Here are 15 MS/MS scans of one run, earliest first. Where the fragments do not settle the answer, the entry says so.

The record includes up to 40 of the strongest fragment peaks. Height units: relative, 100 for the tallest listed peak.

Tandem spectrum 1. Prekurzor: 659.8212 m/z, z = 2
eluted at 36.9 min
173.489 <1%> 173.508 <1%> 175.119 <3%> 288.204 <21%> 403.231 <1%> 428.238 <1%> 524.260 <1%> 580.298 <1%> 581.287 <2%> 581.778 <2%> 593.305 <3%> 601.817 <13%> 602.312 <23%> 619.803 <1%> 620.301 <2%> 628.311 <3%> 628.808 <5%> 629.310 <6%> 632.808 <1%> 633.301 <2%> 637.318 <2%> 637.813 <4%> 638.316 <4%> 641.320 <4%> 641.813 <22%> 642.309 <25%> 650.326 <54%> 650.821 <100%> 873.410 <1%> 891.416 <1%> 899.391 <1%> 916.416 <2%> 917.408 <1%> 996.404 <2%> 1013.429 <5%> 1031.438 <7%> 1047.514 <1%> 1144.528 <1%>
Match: DRRTEEEN[+0.9840]LR [99%]
Formula: C51H87N19O22; Precursor mass error: +0.4 ppm; Precursor neutral mass: 1317.628 Da
Marked peaks: 175.119 [y1], 288.204 [y2], 403.231 [y3], 428.238 [b3], 524.260 [y8 2+], 593.305 [y9-H2O 2+], 602.312 [y9 2+], 650.821 [p-H2O 2+], 873.410 [y7-H2O], 891.416 [y7], 899.391 [b7-NH3], 916.416 [b7], 1013.429 [b8-H2O], 1031.438 [b8], 1047.514 [y8], 1144.528 [b9]

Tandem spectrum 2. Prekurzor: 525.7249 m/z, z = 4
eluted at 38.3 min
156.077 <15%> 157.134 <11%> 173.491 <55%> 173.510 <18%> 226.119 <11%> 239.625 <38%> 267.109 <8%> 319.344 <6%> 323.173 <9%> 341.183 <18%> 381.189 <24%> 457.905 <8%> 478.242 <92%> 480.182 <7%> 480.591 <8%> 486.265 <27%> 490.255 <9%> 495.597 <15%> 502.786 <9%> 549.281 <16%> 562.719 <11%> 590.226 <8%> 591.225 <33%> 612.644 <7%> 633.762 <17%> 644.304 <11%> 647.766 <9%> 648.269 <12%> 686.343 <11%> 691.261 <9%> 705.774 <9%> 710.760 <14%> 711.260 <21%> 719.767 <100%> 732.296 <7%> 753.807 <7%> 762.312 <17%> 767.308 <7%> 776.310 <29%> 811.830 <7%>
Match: C[+57.0215]PHHERC[+57.0215]SDSDGLAPPQH [90%]
Formula: C84H126N30O30S2; Precursor mass error: +0.4 ppm; Precursor neutral mass: 2098.870 Da; Cleavage: one end was not made by the enzyme
Marked peaks: 156.077 [y1], 226.119 [int(PQ)], 239.625 [y4 2+], 267.109 [y2-NH3], 323.173 [y6-NH3 2+], 381.189 [y3], 478.242 [y4], 480.182 [b12 3+], 549.281 [y5], 590.226 [b9 2+], 633.762 [y12-NH3 2+], 691.261 [b11 2+], 710.760 [b12-H2O 2+], 711.260 [b12-NH3 2+], 719.767 [b12 2+], 767.308 [b13-H2O 2+], 776.310 [b13 2+], 811.830 [b14 2+]

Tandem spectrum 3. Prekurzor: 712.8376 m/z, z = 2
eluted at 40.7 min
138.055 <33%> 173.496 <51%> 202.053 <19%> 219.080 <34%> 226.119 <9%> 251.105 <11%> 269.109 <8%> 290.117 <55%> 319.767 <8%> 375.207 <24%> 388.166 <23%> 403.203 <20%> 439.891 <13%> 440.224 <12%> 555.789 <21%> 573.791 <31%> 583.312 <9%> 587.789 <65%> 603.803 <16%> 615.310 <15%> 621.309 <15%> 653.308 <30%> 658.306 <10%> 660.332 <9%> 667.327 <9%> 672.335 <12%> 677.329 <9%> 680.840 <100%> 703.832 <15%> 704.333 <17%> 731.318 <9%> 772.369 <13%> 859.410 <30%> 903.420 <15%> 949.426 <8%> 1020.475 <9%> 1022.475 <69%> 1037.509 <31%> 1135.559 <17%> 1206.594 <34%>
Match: AM[+15.9949]AIYKQSQHMT [99%]
Formula: C60H97N17O19S2; Precursor mass error: +1.3 ppm; Precursor neutral mass: 1423.661 Da; Cleavage: one end was not made by the enzyme
Marked peaks: 219.080 [b2], 226.119 [b3-CH4SO], 251.105 [y2], 269.109 [int(HM)], 290.117 [b3], 375.207 [a4], 388.166 [y3], 403.203 [b4], 587.789 [b10 2+], 603.803 [y10 2+], 653.308 [b11 2+], 680.840 [p-CH4SO 2+], 703.832 [p-H2O 2+], 704.333 [p-H2O 2+ M+1], 731.318 [y6], 859.410 [y7], 1020.475 [b9-NH3], 1022.475 [y8], 1037.509 [b9], 1135.559 [y9], 1206.594 [y10]

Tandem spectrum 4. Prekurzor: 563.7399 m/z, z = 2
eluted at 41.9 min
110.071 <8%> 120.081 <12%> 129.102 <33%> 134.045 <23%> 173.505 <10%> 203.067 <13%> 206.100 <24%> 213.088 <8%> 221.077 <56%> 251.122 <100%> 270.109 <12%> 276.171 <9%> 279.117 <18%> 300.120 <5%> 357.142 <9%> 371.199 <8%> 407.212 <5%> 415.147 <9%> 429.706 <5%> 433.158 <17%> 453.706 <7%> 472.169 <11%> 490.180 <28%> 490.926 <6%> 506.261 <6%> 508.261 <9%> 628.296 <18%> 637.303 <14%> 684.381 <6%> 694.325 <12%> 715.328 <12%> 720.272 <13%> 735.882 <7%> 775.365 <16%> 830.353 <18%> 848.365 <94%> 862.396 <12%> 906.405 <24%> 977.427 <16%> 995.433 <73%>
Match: MFKTEGPDSD [99%]
Formula: C47H71N11O19S; Precursor mass error: +0.4 ppm; Precursor neutral mass: 1125.465 Da; Cleavage: one end was not made by the enzyme
Marked peaks: 120.081 [imm. F], 134.045 [y1], 203.067 [y2-H2O], 213.088 [int(PD)], 221.077 [y2], 251.122 [a2], 270.109 [int(GPD)], 276.171 [int(FK)], 279.117 [b2], 300.120 [int(PDS)], 357.142 [int(GPDS)], 407.212 [b3], 415.147 [y4-H2O], 433.158 [y4], 453.706 [b8 2+], 472.169 [y5-H2O], 490.180 [y5], 506.261 [int(FKTE)], 508.261 [b4], 637.303 [b5], 694.325 [b6], 720.272 [y7], 830.353 [y8-H2O], 848.365 [y8], 906.405 [b8], 977.427 [y9-H2O], 995.433 [y9]

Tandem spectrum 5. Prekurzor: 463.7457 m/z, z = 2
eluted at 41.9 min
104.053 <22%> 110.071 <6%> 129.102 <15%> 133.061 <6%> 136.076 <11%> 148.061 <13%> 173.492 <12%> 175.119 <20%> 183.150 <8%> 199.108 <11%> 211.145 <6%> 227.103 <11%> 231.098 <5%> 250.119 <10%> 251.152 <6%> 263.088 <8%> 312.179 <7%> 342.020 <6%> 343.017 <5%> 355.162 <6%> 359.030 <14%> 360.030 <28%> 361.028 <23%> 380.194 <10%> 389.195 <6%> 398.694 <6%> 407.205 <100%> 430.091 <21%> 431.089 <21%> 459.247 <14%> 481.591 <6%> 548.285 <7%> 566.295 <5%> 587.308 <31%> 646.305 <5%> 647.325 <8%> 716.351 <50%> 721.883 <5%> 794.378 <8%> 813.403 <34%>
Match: LPEQFHR [99%]
Formula: C42H63N13O11; Precursor mass error: -0.2 ppm; Precursor neutral mass: 925.477 Da; Cleavage: one end was not made by the enzyme
Marked peaks: 110.071 [imm. H], 175.119 [y1], 183.150 [a2], 199.108 [int(PE-CO)], 211.145 [b2], 227.103 [int(PE)], 312.179 [y2], 355.162 [int(PEQ)], 398.694 [y6-NH3 2+], 407.205 [y6 2+], 459.247 [y3], 587.308 [y4], 716.351 [y5], 813.403 [y6]

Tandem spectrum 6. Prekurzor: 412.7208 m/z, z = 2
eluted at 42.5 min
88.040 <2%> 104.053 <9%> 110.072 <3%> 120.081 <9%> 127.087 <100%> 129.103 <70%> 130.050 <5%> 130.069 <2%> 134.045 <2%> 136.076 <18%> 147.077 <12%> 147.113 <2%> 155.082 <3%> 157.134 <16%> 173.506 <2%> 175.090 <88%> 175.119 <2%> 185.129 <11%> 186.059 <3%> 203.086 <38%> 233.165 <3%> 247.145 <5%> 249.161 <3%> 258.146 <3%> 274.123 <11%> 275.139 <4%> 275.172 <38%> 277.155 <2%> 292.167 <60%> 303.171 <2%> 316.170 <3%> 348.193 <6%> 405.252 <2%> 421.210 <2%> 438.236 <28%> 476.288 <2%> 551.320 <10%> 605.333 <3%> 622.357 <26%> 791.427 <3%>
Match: AMAIYKQ [99%]
Formula: C37H61N9O10S; Precursor mass error: +1.0 ppm; Precursor neutral mass: 823.427 Da; Cleavage: one end was not made by the enzyme
Marked peaks: 104.053 [imm. M], 130.050 [y1-NH3], 136.076 [imm. Y], 147.077 [y1], 157.134 [int(AI-CO)], 175.090 [a2], 185.129 [int(AI)], 203.086 [b2], 249.161 [int(IY-CO)], 258.146 [y2-NH3], 274.123 [b3], 275.172 [y2], 277.155 [int(IY)], 292.167 [int(YK)], 303.171 [y5-NH3 2+], 316.170 [int(MAI)], 348.193 [int(AIY)], 405.252 [int(IYK)], 421.210 [y3-NH3], 438.236 [y3], 476.288 [int(AIYK)], 551.320 [y4], 605.333 [y5-NH3], 622.357 [y5]

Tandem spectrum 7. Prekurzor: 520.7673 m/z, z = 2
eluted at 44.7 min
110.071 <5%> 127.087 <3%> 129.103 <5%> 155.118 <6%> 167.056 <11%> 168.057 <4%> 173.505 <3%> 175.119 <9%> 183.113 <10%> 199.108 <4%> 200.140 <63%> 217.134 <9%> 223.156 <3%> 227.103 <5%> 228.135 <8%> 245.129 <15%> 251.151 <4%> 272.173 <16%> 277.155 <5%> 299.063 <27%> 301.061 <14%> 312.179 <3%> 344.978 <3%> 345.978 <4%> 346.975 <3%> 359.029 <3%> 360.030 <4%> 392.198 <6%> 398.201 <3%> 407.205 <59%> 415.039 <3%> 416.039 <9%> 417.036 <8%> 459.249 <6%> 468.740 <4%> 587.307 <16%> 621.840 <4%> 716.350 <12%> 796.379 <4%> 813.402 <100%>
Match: NLPEQFHR [99%]
Formula: C46H69N15O13; Precursor mass error: +0.1 ppm; Precursor neutral mass: 1039.520 Da; Cleavage: one end was not made by the enzyme
Marked peaks: 110.071 [imm. H], 175.119 [y1], 199.108 [int(PE-CO)], 200.140 [a2], 227.103 [int(PE)], 228.135 [b2], 312.179 [y2], 398.201 [y6-H2O 2+], 407.205 [y6 2+], 459.249 [y3], 587.307 [y4], 716.350 [y5], 796.379 [y6-NH3], 813.402 [y6]

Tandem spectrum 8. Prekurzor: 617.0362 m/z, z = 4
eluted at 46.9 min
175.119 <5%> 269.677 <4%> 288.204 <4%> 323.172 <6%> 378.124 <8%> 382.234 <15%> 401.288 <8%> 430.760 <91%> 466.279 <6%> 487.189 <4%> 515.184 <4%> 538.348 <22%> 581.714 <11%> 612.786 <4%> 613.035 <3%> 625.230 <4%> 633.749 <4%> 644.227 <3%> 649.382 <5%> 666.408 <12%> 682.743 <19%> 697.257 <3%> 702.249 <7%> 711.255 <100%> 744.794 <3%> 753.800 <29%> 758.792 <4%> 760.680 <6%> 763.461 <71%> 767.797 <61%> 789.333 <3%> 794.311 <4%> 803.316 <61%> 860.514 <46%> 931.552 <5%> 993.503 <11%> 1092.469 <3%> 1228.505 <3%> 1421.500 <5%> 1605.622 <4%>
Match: C[+39.9949]PHHERC[+57.0215]SDSDGLAPPQHLIR [70%]
Precursor neutral mass: 2464.116 Da
Marked peaks: 175.119 [y1], 269.677 [y4 2+], 288.204 [y2], 323.172 [int(PPQ)], 378.124 [b3], 382.234 [y6 2+], 401.288 [y3], 430.760 [y7 2+], 466.279 [y8 2+], 487.189 [a4], 515.184 [b4], 538.348 [y4], 581.714 [b9 2+], 612.786 [p-NH3 4+], 613.035 [p-NH3 4+ M+1], 625.230 [b10 2+], 644.227 [b5], 649.382 [y5-NH3], 666.408 [y5], 682.743 [b11 2+], 702.249 [b12-H2O 2+], 711.255 [b12 2+], 758.792 [b13-H2O 2+], 763.461 [y6], 767.797 [b13 2+], 794.311 [b14-H2O 2+], 803.316 [b14 2+], 860.514 [y7], 931.552 [y8], 1421.500 [b12], 1605.622 [b14]

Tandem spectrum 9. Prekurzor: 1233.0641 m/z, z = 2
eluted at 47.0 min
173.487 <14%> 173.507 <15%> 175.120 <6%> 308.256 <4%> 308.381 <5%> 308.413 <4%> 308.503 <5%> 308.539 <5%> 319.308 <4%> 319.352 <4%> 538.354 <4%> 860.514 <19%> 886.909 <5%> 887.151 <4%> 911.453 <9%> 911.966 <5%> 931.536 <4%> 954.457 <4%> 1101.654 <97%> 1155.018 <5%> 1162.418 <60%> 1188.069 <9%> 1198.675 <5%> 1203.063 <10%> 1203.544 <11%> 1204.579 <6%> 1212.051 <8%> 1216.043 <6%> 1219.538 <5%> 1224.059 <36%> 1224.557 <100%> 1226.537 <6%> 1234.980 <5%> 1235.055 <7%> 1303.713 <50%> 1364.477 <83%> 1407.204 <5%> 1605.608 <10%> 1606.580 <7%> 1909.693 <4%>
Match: C[+39.9949]PHHERC[+57.0215]SDSDGLAPPQHLIR [35%]
Precursor neutral mass: 2464.114 Da
Marked peaks: 175.120 [y1], 538.354 [y4], 860.514 [y7], 911.453 [y16 2+], 931.536 [y8], 1101.654 [y10], 1162.418 [b9], 1198.675 [y11-H2O], 1224.059 [p-H2O 2+], 1224.557 [p-NH3 2+], 1303.713 [y12], 1364.477 [b11], 1605.608 [b14]

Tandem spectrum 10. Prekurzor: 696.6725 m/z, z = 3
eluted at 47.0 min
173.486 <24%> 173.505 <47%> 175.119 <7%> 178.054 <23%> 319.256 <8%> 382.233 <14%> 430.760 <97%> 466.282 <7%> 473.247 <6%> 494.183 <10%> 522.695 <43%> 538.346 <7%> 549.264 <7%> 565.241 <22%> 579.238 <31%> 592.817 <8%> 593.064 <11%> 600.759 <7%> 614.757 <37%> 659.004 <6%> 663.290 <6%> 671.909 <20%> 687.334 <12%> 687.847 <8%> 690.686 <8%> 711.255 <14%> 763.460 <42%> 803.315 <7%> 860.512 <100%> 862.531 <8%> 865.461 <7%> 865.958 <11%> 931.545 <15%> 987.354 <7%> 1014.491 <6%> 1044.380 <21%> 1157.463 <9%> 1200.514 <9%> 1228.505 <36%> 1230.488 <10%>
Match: HERC[+57.0215]SDSDGLAPPQHLIR [90%]
Formula: C86H138N30O29S; Precursor mass error: -0.5 ppm; Precursor neutral mass: 2086.996 Da; Cleavage: one end was not made by the enzyme
Marked peaks: 175.119 [y1], 382.233 [y6 2+], 430.760 [y7 2+], 466.282 [y8 2+], 494.183 [b8 2+], 522.695 [b9 2+], 538.346 [y4], 579.238 [b10 2+], 614.757 [b11 2+], 663.290 [b12 2+], 763.460 [y6], 860.512 [y7], 931.545 [y8], 987.354 [b8], 1044.380 [b9], 1157.463 [b10], 1200.514 [a11], 1228.505 [b11]

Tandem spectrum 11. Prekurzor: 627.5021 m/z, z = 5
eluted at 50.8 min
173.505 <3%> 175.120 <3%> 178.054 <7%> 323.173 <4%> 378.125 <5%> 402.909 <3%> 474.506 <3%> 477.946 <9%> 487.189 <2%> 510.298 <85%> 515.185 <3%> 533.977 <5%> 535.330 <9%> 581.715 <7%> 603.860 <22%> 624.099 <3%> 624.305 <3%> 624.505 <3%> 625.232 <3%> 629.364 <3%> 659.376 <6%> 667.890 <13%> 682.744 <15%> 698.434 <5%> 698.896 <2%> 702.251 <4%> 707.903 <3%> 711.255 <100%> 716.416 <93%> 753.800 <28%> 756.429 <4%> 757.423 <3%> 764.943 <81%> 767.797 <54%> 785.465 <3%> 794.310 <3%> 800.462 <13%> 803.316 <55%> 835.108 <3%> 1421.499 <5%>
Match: C[+39.9949]PHHERC[+57.0215]SDSDGLAPPQHLIRVEGNLR [70%]
Precursor neutral mass: 3132.474 Da
Marked peaks: 175.120 [y1], 323.173 [int(PPQ)], 378.125 [b3], 402.909 [y10 3+], 474.506 [b12 3+], 477.946 [y12 3+], 487.189 [a4], 510.298 [y13 3+], 515.185 [b4], 533.977 [y14 3+], 535.330 [y9 2+], 581.715 [b9 2+], 603.860 [y10 2+], 624.099 [p-NH3 5+], 624.305 [p-NH3 5+ M+1], 624.505 [p-NH3 5+ M+2], 625.232 [b10 2+], 659.376 [y11-NH3 2+], 667.890 [y11 2+], 682.744 [b11 2+], 702.251 [b12-H2O 2+], 707.903 [y12-NH3 2+], 711.255 [b12 2+], 716.416 [y12 2+], 756.429 [y13-NH3 2+], 764.943 [y13 2+], 767.797 [b13 2+], 794.310 [b14-H2O 2+], 800.462 [y14 2+], 803.316 [b14 2+], 1421.499 [b12]

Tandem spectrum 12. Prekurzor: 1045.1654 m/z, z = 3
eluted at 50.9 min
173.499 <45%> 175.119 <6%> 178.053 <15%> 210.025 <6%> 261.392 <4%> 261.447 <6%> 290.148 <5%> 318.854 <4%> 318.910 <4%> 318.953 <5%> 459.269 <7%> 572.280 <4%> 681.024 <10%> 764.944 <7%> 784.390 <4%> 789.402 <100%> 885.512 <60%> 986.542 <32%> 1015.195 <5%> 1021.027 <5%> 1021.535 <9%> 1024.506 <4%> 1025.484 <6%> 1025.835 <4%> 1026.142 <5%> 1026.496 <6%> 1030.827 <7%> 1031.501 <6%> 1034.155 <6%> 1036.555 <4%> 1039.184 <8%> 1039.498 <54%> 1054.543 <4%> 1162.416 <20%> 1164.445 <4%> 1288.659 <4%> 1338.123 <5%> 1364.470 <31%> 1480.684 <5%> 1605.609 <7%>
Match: C[+39.9949]PHHERC[+57.0215]SDSDGLAPPQHLIRVEGNLR [35%]
Precursor neutral mass: 3132.474 Da
Marked peaks: 175.119 [y1], 459.269 [y4], 764.944 [y13 2+], 885.512 [y16 2+], 986.542 [y18 2+], 1039.498 [p-NH3 3+], 1162.416 [b9], 1338.123 [b23 2+], 1364.470 [b11], 1605.609 [b14]

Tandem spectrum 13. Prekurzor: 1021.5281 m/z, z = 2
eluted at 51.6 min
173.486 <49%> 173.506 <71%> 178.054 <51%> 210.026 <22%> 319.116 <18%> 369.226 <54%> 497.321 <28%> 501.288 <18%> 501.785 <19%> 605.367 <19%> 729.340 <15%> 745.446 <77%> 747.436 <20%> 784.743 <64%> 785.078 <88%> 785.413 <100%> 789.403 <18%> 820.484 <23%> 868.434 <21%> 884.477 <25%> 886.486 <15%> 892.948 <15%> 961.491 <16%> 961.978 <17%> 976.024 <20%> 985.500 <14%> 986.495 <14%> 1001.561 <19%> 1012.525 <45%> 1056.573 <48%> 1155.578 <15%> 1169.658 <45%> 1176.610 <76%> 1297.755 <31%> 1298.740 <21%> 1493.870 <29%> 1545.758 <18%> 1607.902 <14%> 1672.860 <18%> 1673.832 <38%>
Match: LC[+57.0215]C[+57.0215]NPVKLSEITEKPPR isolated at M+1 [80%]
Precursor neutral mass: 2041.042 Da (M+1 peak)
Marked peaks: 369.226 [y3], 497.321 [y4], 747.436 [y13 2+], 884.477 [y15 2+], 985.500 [b8], 986.495 [b8 M+1], 1012.525 [p-NH3 2+], 1056.573 [y9], 1169.658 [y10], 1297.755 [y11], 1493.870 [y13], 1607.902 [y14], 1672.860 [b14]

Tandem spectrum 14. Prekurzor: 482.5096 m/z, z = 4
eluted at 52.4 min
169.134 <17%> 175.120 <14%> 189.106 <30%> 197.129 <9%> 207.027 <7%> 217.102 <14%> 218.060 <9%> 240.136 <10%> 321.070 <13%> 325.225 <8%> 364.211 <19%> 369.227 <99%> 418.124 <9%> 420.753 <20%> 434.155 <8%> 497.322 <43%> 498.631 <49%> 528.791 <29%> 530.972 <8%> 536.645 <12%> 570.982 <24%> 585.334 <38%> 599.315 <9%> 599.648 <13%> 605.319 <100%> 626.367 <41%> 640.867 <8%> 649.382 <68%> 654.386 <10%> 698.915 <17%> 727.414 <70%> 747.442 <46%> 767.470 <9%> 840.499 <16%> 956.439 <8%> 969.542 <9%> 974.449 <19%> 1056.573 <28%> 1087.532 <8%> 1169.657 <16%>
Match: LCCNPVKLSEITEKPPR [99%]
Formula: C83H143N23O25S2; Precursor mass error: +1.3 ppm; Precursor neutral mass: 1926.009 Da
Marked peaks: 169.134 [int(PV-CO)], 175.120 [y1], 189.106 [a2], 197.129 [int(PV)], 207.027 [int(CC)], 217.102 [b2], 218.060 [int(CN)], 321.070 [int(CCN)], 325.225 [int(PVK)], 364.211 [y6 2+], 369.227 [y3], 418.124 [int(CCNP)], 420.753 [y7 2+], 434.155 [b4], 497.322 [y4], 498.631 [y13 3+], 528.791 [y9 2+], 536.645 [y14 3+], 570.982 [y15 3+], 585.334 [y10 2+], 605.319 [y16 3+], 626.367 [y5], 640.867 [y11-NH3 2+], 649.382 [y11 2+], 654.386 [int(PVKLSE)], 698.915 [y12 2+], 727.414 [y6], 747.442 [y13 2+], 840.499 [y7], 969.542 [y8], 1056.573 [y9], 1087.532 [b10], 1169.657 [y10]

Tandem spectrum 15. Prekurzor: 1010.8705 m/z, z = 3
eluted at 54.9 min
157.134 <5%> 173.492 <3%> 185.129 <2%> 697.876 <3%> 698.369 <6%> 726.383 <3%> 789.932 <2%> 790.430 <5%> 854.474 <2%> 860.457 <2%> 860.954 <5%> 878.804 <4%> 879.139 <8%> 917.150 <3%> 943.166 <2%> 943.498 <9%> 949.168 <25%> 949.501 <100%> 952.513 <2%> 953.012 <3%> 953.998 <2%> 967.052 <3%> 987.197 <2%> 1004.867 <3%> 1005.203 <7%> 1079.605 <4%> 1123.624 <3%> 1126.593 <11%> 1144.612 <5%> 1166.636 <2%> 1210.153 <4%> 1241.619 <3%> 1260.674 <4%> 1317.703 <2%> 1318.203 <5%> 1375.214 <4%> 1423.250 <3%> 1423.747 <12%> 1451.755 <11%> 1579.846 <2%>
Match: ALPN[+0.9840]NTSSSPQPKKKPLDGEYFTLQIR [65%] or ALPNN[+0.9840]TSSSPQPKKKPLDGEYFTLQIR [25%] or ALPNNTSSSPQPKKKPLDGEYFTLQIR isolated at M+1 [5%]
Precursor neutral mass: 3029.590 Da
Marked peaks (first sequence): 157.134 [a2], 185.129 [b2], 726.383 [b14 2+], 790.430 [b15 2+], 854.474 [y14 2+], 917.150 [y24 3+], 949.501 [y25 3+], 953.012 [b18 2+], 967.052 [y16 2+], 987.197 [y26 3+], 1004.867 [p-H2O 3+], 1005.203 [p-NH3 3+], 1079.605 [y18 2+], 1126.593 [y9], 1166.636 [y20 2+], 1210.153 [y21 2+], 1241.619 [y10], 1260.674 [y22 2+], 1317.703 [y23 2+], 1318.203 [y23 2+ M+1], 1375.214 [y24 2+], 1423.747 [y25 2+], 1451.755 [b14], 1579.846 [b15]

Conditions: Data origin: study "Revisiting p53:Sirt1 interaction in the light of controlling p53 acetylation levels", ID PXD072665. The sample is from Homo sapiens. Recombinant proteins cross-linked with DSBU (50-fold excess, 4 °C, 60 min) or incubated with NAD+; digested with trypsin/AspN or ArgC; nano-LC C18 120 min gradient; timsTOF Pro DDA-PASEF. Recorded for this sample: material: recombinant acetylated p53 with Sirt1; genotype: p53 wild type (tetrameric), acetylated by p300; treatment: Sirt1 deacetylation with NAD+; time: 0 min after Sirt1 addition; extract: ArgC digest. Proteolysis: trypsin. These are HCD spectra.